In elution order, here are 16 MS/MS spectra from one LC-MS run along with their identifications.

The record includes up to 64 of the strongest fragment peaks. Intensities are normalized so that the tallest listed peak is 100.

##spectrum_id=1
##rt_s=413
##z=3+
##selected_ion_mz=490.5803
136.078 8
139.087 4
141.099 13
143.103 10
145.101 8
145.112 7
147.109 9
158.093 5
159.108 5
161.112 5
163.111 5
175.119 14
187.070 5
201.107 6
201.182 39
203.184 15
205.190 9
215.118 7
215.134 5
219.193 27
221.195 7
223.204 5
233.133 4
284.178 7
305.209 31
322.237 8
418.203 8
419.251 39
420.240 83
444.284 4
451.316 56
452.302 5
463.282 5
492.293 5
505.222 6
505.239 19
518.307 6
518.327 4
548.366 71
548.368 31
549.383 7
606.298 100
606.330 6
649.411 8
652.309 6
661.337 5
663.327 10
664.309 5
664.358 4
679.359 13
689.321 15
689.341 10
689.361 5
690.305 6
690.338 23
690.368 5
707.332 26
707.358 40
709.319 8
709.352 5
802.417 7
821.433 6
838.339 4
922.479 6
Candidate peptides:
1) (+304.21)-NVNEGFSGGER, probability 90%
Peak labels: b(1) = 419.25; y(5) = 505.24; y(1) = 175.12; y(4) = 418.20; y(7) = 709.32; y(6) = 652.31; y(1)-NH3 = 158.09; b(2) = 518.33

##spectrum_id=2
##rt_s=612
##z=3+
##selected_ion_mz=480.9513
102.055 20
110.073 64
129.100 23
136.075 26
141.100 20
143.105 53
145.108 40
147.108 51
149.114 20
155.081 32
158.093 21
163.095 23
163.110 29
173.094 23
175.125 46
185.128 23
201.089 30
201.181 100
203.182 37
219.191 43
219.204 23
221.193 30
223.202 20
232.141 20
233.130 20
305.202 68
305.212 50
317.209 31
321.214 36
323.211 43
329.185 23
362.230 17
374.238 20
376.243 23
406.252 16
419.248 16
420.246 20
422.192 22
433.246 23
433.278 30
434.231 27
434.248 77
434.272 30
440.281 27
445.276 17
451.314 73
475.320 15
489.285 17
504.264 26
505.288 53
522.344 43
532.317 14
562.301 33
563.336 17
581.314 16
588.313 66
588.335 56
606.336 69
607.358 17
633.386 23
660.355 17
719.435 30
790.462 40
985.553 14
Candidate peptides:
1) (+304.21)-EATLAEAK(+304.21), probability 99%
Peak labels: b(1) = 434.25; y(1) = 451.31; b(3) = 606.34; b(3)-H2O = 588.34; b(2) = 505.29; tag ion = 305.21; y(2) = 522.34; b(5) = 790.46; b(4) = 719.44; y(3)-H2O = 633.39; immonium E = 102.06; a(1) = 406.25

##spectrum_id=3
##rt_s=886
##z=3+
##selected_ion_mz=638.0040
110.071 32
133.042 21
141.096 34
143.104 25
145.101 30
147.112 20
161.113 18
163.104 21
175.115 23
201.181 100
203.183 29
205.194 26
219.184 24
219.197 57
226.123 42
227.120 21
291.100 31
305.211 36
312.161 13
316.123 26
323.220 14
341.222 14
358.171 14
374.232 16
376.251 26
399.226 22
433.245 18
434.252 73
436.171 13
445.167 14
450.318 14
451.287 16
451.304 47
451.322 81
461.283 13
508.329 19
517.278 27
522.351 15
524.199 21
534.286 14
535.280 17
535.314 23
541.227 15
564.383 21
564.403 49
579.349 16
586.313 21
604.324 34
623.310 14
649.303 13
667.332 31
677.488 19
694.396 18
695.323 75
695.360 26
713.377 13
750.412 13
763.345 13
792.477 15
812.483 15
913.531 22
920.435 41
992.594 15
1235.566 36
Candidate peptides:
1) (+304.21)-ETC(+57.02)PQAEDIIK(+304.21), probability 99%
Peak labels: y(1) = 451.32; b(3) = 695.32; b(1) = 434.25; y(2) = 564.40; b(5) = 920.44; tag ion = 305.21; b(8) = 1235.57; a(3) = 667.33; immonium C(cam) = 133.04; y(3) = 677.49; internal PQAED = 541.23; y(6) = 992.59; y(5)++ = 461.28

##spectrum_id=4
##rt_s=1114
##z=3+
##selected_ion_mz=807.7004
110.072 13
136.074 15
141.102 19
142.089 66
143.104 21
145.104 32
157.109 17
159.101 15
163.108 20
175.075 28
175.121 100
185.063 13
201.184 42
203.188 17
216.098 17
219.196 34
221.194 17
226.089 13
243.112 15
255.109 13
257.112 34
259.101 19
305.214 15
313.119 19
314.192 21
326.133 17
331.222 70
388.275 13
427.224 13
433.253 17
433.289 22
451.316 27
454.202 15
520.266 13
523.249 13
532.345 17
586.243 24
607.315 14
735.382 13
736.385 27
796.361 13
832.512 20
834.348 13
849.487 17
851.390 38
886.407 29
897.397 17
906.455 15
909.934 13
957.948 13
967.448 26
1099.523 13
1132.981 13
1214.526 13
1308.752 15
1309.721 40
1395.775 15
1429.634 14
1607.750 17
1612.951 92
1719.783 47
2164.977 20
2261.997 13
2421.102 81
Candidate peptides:
1) (+42.01)-VDSQNVEGYRPAPDFEEDRR, probability 90%
Peak labels: y(1) = 175.12; precursor = 2421.10; y(2) = 331.22; b(1) = 142.09; y(14)-NH3 = 1719.78; y(6) = 851.39; b(2) = 257.11; b(5) = 586.24; y(2)-NH3 = 314.19; y(18) = 2164.98; y(1)-H2O = 157.11; b(3)-H2O = 326.13; y(13) = 1607.75; immonium Y = 136.07; b(4)-H2O = 454.20; y(8)-H2O++ = 523.25; y(19)-H2O = 2262.00; b(7)-H2O = 796.36; y(10)-NH3 = 1214.53; y(15)-NH3++ = 909.93

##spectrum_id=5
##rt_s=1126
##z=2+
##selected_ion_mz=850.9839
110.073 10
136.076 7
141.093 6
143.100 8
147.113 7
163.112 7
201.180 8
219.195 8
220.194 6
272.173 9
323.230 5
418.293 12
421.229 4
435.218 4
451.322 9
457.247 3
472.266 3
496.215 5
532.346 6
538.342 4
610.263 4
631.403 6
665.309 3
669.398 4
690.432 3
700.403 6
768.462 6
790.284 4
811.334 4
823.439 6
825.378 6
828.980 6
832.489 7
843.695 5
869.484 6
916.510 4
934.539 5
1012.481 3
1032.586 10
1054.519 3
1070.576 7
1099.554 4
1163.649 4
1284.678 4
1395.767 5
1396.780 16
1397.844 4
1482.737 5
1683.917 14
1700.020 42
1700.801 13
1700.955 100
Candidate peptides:
1) (+304.21)-LNVSNTVMSK(+304.21), probability 99%
Peak labels: b(1) = 418.29; b(7) = 1032.59; y(1) = 451.32; b(5) = 832.49; y(7) = 1070.58; y(4) = 768.46; b(2) = 532.35; b(3) = 631.40; y(3) = 669.40; y(2) = 538.34; b(6)-NH3 = 916.51; b(8) = 1163.65

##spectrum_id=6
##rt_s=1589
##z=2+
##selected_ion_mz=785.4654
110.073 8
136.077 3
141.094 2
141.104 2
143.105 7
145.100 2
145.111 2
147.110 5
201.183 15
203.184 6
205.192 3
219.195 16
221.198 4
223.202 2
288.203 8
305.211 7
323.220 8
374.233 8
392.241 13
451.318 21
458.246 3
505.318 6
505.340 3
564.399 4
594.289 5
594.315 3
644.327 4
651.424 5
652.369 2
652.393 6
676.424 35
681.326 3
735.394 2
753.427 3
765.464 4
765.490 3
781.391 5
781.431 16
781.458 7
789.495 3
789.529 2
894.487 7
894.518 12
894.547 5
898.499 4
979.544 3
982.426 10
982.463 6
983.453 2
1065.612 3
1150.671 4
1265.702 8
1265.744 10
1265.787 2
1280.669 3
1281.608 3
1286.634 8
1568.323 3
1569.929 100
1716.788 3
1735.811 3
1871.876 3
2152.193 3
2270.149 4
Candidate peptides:
1) (+304.21)-SIFEIPGAK(+304.21), probability 99%
Peak labels: precursor = 1569.93; y(4) = 676.42; y(1) = 451.32; b(4) = 781.43; b(1) = 392.24; b(5) = 894.52; tag ion = 305.21; b(3) = 652.39; b(2) = 505.32; y(5) = 789.50; y(7) = 1065.61

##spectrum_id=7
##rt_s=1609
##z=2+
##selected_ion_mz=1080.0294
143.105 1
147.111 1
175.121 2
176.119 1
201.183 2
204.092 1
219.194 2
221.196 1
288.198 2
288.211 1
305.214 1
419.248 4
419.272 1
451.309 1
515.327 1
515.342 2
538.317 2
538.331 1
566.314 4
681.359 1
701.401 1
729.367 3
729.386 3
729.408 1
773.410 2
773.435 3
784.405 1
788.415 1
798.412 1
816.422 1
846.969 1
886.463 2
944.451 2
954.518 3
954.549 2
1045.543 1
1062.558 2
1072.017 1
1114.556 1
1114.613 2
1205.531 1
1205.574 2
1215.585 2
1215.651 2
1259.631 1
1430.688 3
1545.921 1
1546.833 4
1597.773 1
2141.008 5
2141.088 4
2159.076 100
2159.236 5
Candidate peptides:
1) (+304.21)-NFYSQTC(+57.02)PNVEQLVR, probability 90%
Peak labels: precursor = 2159.08; b(1) = 419.25; b(2) = 566.31; y(12) = 1430.69; b(3) = 729.39; y(1) = 175.12; y(8) = 954.55; b(7) = 1205.57; a(2) = 538.33; y(4) = 515.33; y(9) = 1114.56; b(4) = 816.42; a(3) = 701.40; tag ion = 305.21; b(6) = 1045.54; b(4)-H2O = 798.41

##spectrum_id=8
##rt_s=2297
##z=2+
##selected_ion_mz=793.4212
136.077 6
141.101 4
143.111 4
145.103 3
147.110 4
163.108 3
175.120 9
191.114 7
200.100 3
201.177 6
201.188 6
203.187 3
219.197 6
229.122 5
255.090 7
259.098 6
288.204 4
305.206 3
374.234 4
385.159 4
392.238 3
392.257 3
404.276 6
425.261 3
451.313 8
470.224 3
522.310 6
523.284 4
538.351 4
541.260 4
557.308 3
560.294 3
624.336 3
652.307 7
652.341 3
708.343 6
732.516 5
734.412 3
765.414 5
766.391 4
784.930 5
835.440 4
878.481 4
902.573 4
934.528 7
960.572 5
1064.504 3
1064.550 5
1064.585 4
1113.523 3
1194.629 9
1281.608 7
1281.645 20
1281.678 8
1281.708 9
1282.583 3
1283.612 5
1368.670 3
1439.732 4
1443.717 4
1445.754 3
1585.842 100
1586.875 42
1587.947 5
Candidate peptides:
1) (+304.21)-SMELLGEIYAR, probability 90%
Peak labels: y(10) = 1194.63; y(1) = 175.12; y(8) = 934.53; immonium Y = 136.08; y(4) = 522.31; b(4) = 765.41; precursor-NH3++ = 784.93; b(7) = 1064.55; b(5) = 878.48; b(2) = 523.28; b(1) = 392.24; a(3) = 624.34

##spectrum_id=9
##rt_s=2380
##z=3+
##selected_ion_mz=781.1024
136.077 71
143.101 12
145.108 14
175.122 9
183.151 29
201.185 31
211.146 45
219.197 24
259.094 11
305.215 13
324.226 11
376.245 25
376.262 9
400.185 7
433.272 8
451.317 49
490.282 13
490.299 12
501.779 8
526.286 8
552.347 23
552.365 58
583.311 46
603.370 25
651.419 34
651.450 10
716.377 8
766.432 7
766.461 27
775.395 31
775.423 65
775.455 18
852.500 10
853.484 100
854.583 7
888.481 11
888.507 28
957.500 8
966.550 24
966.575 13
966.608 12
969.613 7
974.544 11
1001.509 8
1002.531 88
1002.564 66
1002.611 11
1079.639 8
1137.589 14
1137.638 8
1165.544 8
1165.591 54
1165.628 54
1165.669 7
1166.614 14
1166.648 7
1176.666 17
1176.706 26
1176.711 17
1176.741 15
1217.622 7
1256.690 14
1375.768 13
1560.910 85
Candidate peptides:
1) (+304.21)-AGGLGDLNYPLISDVTK(+304.21), probability 99%
Peak labels: y(5) = 853.48; immonium Y = 136.08; b(8) = 1002.56; b(6) = 775.42; y(2) = 552.37; b(9) = 1165.63; y(1) = 451.32; b(7) = 888.51; y(4) = 766.46; b(1) = 376.25; b(4) = 603.37; y(11)-NH3++ = 775.46; y(8) = 1176.71; y(6) = 966.58; b(11) = 1375.77; b(3) = 490.30; internal PLI = 324.23; y(16)-H2O++ = 974.54; internal PLISD = 526.29; b(2) = 433.27; internal GDLN = 400.19

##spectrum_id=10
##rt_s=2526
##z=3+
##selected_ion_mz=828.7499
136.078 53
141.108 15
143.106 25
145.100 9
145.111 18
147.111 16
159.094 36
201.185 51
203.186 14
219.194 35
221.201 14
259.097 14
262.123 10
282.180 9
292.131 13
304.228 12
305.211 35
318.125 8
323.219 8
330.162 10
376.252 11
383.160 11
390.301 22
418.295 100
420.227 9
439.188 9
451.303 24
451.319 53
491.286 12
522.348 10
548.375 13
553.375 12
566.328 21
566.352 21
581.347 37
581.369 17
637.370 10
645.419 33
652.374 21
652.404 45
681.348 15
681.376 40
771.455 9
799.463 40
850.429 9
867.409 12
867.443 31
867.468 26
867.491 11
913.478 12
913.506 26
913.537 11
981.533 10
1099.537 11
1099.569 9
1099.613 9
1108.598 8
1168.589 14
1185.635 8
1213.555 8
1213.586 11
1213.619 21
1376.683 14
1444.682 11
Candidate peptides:
1) (+304.21)-IYAFNEGNYQLWDDK(+304.21), probability 99%
Peak labels: b(1) = 418.30; immonium Y = 136.08; y(1) = 451.32; b(3) = 652.40; y(3) = 681.38; b(4) = 799.46; immonium W = 159.09; tag ion = 305.21; y(4) = 867.44; b(5) = 913.51; a(1) = 390.30; y(2) = 566.35; b(8) = 1213.62; b(2) = 581.37; b(9) = 1376.68; internal YQ = 292.13; a(2) = 553.38; b(7) = 1099.57; y(4)-NH3 = 850.43; y(6) = 1108.60

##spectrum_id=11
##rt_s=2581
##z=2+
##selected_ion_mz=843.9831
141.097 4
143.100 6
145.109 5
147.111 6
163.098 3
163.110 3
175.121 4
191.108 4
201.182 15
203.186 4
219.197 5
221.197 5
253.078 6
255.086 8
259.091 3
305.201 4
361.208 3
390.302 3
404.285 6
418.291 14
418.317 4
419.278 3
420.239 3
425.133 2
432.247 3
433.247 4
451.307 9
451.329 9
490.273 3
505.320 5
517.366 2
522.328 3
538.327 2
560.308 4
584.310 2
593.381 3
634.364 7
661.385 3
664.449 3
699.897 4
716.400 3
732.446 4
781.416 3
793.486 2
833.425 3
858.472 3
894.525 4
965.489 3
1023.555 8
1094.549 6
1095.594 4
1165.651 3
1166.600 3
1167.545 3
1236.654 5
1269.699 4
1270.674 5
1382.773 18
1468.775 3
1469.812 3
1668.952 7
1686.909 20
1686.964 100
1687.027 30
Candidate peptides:
1) (+304.21)-LSEFLEAAAK(+304.21), probability 90%
Peak labels: precursor = 1686.96; b(1) = 418.29; y(1) = 451.31; b(6) = 1023.56; b(3) = 634.36; b(9) = 1236.65; b(2) = 505.32; b(5) = 894.53; y(9) = 1269.70; y(3) = 593.38; b(4) = 781.42; b(8) = 1165.65; a(1) = 390.30; y(5) = 793.49

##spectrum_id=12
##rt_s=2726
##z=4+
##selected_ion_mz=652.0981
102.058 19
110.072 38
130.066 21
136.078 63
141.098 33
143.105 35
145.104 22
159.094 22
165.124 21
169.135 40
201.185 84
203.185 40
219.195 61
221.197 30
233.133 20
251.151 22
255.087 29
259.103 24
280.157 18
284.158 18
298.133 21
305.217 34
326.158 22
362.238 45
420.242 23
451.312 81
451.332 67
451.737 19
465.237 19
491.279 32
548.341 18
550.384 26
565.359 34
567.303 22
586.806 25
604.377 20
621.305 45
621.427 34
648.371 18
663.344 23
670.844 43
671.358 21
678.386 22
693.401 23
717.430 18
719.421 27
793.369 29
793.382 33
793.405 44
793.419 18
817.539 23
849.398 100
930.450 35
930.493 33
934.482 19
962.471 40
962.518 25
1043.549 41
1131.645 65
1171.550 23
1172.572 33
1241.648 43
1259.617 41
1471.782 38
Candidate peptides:
1) (+304.21)-GWDEGILGGDGIPPMLQGGK(+304.21), probability 90%
Peak labels: b(5) = 849.40; y(1) = 451.31; y(8) = 1131.65; b(1) = 362.24; b(6) = 962.47; y(3) = 565.36; b(3) = 663.34; immonium W = 159.09; y(3)-NH3 = 548.34

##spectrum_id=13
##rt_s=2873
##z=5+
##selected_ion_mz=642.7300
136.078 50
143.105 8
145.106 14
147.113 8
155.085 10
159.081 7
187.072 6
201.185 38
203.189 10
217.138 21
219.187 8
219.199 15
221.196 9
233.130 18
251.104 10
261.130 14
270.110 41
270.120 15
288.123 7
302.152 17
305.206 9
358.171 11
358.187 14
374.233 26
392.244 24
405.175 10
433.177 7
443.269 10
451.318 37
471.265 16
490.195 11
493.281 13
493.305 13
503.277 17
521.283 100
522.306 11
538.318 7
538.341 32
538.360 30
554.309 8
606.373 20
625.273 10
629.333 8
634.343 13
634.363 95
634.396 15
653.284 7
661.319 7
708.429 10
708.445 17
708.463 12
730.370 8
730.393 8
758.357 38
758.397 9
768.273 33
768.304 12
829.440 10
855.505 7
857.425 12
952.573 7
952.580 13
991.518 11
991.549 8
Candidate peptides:
1) (+304.21)-SEIPPYLTGEVPGDYGYDPFGLSK(+304.21), probability 90%
Peak labels: b(2) = 521.28; b(3) = 634.36; immonium Y = 136.08; internal PGD = 270.11; y(1) = 451.32; y(2) = 538.34; b(1) = 392.24; a(3) = 606.37; b(2)-H2O = 503.28; internal PFG = 302.15; y(3)-NH3 = 634.40; y(6) = 952.58; y(4) = 708.46; internal PGDYG = 490.20; b(6) = 991.55; internal PPYLTG = 629.33; internal PYLTGE = 661.32

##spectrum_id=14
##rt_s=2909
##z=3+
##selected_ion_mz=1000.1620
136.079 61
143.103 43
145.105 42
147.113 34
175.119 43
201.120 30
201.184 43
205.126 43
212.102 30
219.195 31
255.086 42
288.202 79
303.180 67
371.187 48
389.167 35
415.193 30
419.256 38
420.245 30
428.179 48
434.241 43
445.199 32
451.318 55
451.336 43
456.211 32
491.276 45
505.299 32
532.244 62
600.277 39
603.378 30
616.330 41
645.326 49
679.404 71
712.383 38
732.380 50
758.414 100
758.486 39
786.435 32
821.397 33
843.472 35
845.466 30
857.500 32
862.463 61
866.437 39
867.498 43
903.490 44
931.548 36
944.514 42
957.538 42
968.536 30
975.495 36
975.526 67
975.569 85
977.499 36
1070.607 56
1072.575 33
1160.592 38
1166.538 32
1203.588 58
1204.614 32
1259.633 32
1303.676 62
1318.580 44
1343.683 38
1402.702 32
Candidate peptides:
1) (+304.21)-EAANATLPNFSFLDSGDSVIINDQR, probability 99%
Peak labels: y(6) = 758.41; y(2) = 303.18; b(7) = 975.53; y(4) = 532.24; b(6) = 862.46; y(11) = 1203.59; y(5) = 645.33; y(1) = 175.12; b(7)-H2O = 957.54; y(8) = 944.51; b(8) = 1072.58; b(2) = 505.30; y(7) = 857.50; b(11)-H2O = 1402.70; y(7)-H2O++ = 420.25

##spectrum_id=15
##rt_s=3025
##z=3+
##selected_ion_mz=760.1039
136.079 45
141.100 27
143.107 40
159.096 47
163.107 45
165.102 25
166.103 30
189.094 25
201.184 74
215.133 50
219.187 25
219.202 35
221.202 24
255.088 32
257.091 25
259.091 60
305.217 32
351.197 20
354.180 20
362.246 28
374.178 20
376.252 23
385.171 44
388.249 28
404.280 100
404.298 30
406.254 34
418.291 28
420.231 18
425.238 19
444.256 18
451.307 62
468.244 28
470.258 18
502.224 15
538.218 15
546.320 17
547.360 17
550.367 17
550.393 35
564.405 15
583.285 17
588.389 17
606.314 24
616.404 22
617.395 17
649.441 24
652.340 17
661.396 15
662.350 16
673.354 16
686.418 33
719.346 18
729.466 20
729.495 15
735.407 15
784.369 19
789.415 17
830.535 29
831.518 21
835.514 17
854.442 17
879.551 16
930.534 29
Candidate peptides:
1) (+304.21)-VPNAPFEQLVTEVVK(+304.21), probability 90%
Peak labels: b(1) = 404.28; y(2) = 550.39; b(4) = 686.42; b(6) = 930.53; y(5) = 879.55

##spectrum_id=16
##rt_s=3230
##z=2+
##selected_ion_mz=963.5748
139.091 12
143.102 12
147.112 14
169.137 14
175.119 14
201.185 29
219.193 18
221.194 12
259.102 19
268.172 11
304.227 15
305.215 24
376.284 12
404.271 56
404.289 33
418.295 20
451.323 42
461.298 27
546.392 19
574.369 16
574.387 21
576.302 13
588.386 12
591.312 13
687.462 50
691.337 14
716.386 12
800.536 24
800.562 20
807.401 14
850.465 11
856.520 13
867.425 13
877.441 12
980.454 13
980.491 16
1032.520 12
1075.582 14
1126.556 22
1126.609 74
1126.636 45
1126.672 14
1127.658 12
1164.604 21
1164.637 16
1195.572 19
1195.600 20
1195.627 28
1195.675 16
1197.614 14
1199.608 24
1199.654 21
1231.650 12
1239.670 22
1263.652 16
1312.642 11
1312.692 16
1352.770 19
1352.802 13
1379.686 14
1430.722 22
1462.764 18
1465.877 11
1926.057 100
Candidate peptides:
1) (+304.21)-VGLLLPGLQQELVSR, probability 90%
Peak labels: y(10) = 1126.61; b(4) = 687.46; b(1) = 404.29; b(2) = 461.30; tag ion = 305.22; b(3) = 574.39; b(5) = 800.56; a(3) = 546.39; y(1) = 175.12; y(12) = 1352.80; a(1) = 376.28; y(13) = 1465.88

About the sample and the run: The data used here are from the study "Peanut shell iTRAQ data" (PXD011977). Organism: Arachis hypogaea. Recorded for this sample: run type: fraction series; material: shell; extract: high-pH reversed-phase peptide fraction; itraq channels: mixed treatment conditions. Proteolysis: trypsin. Instrument for these spectra: TripleTOF 5600.